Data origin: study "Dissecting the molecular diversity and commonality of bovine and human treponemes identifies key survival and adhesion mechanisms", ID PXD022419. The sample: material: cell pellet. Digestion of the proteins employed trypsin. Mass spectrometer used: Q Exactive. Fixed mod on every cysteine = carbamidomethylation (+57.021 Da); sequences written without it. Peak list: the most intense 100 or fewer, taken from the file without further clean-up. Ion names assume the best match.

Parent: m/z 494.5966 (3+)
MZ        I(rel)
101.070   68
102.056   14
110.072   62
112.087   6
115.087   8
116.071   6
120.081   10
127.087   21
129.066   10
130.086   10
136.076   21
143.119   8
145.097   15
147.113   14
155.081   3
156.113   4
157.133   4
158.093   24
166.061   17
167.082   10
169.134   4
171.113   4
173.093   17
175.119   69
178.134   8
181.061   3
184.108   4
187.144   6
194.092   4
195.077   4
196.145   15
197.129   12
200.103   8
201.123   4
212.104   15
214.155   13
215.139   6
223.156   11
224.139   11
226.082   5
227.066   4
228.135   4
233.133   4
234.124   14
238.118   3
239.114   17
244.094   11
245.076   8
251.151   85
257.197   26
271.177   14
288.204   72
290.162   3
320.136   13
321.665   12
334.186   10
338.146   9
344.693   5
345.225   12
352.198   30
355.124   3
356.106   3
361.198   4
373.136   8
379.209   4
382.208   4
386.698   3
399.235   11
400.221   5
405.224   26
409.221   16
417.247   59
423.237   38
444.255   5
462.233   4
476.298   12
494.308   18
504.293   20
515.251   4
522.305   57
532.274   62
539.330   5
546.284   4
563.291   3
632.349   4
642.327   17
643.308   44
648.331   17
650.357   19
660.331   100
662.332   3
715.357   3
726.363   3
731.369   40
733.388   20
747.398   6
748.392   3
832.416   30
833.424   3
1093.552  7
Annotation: {"101.07": "immonium Q", "102.06": "immonium E", "110.07": "immonium H", "112.09": "immonium R-NH3", "143.12": "AV-CO internal", "145.10": "TA-CO internal", "155.08": "TA-H2O internal", "158.09": "y1-NH3", "171.11": "AV internal", "173.09": "TA internal", "175.12": "y1", "200.10": "AQ internal", "223.16": "a2", "227.07": "DE-H2O internal", "228.14": "VQ internal", "239.11": "HT internal", "244.09": "QD internal", "245.08": "DE internal", "251.15": "b2", "271.18": "y2-NH3", "288.20": "y2", "321.67": "y5-H2O^2", "334.19": "b3-H2O", "352.20": "b3", "355.12": "QDE-H2O internal", "373.14": "QDE internal", "399.24": "y3-H2O", "400.22": "y3-NH3", "405.22": "b4-H2O", "409.22": "HTAV internal", "417.25": "y3", "423.24": "b4", "494.31": "a5", "504.29": "b5-H2O", "515.25": "y4-NH3", "522.31": "b5", "532.27": "y4", "632.35": "b6-H2O", "642.33": "y5-H2O", "643.31": "y5-NH3", "650.36": "b6", "660.33": "y5", "731.37": "y6", "832.42": "y7", "833.42": "y7+i"}
Candidate: LHTAVQTAQDELR [near certain]
PTMs: none | Chemical formula: C62H104N20O22 | Error: +3.1 ppm | Share of listed intensity explained: 72% | Bond coverage: 11 of 12 | From protein: Phosphoenolpyruvate-protein phosphotransferase (HMPREF9195_00301, A0AA87NU77) | Location: 46-58 | Measured neutral mass: 1480.768 Da | Residues the ladder does not order: L1-H2